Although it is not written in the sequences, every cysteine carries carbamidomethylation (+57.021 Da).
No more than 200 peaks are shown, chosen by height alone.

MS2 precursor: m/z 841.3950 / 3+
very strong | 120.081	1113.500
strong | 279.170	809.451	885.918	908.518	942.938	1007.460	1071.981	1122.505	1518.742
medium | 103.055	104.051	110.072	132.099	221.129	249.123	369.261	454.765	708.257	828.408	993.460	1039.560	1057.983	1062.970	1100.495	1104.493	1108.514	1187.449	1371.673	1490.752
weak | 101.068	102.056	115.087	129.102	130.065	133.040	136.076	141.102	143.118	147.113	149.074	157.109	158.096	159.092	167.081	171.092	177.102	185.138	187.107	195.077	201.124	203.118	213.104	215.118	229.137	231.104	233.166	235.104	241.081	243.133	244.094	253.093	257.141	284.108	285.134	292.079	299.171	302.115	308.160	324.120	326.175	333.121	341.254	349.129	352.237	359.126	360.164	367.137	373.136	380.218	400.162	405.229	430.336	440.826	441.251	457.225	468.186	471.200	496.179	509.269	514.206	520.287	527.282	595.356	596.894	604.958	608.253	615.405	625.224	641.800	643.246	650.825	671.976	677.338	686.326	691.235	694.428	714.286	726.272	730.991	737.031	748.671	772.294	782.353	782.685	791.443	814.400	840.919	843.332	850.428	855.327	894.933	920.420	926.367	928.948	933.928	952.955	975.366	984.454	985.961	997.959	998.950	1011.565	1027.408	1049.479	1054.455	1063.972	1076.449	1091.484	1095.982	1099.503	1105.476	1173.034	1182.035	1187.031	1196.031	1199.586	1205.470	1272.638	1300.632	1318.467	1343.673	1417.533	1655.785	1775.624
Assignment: LVRPEVDVMCTAFHDNEETFL
Confidence: 99%
Modified residues: only the fixed ones | Calculated mass: 2521.1617 Da | Precursor mass error: +0.6 ppm | Explained intensity: 76% | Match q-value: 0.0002 | Taxon: Homo sapiens | Cleavage: one end was not made by the enzyme | Order taken from the database: L1-R3, P4-E5
Assignments: 132.10 = y1 | 279.17 = y2 | 380.22 = y3 | 369.26 = b3 | 595.36 = b5 | 694.43 = b6 | 809.45 = b7 | 405.23 = b7^2+ | 908.52 = b8 | 454.77 = b8^2+ | 1039.56 = b9 | 520.29 = b9^2+ | 1199.59 = b10 | 1300.63 = b11 | 650.83 = b11^2+ | 1371.67 = b12 | 1518.74 = b13 | 1655.79 = b14 | 828.41 = b14^2+ | 885.92 = b15^2+ | 942.94 = b16^2+ | 1007.46 = b17^2+ | 1071.98 = b18^2+ | 1122.51 = b19^2+ | 1196.03 = b20^2+ | 352.24 = b3-NH3 | 791.44 = b7-H2O | 677.34 = b12-H2O^2+ | 933.93 = b16-H2O^2+ | 998.95 = b17-NH3^2+ | 1062.97 = b18-H2O^2+ | 1113.50 = b19-H2O^2+ | 1187.03 = b20-H2O^2+ | 1011.57 = a9 | 1272.64 = a11 | 1343.67 = a12 | 1490.75 = a13 | 221.13 = int(TF-CO) | 244.09 = int(NE) | 249.12 = int(TF) | 253.09 = int(HD) | 257.14 = int(FH-CO) | 285.13 = int(FH) | 292.08 = int(MC) | 333.12 = int(CTA) | 367.14 = int(HDN) | 373.14 = int(NEE) | 400.16 = int(FHD) | 471.20 = int(AFHD) | 496.18 = int(HDNE) | 514.21 = int(FHDN) | 102.06 = immonium E | 104.05 = immonium M | 110.07 = immonium H | 120.08 = immonium F

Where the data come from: The sample was obtained from Homo sapiens. Sample details: material: saliva. enzyme=trypsin. What were the spectra measured on? Q Exactive.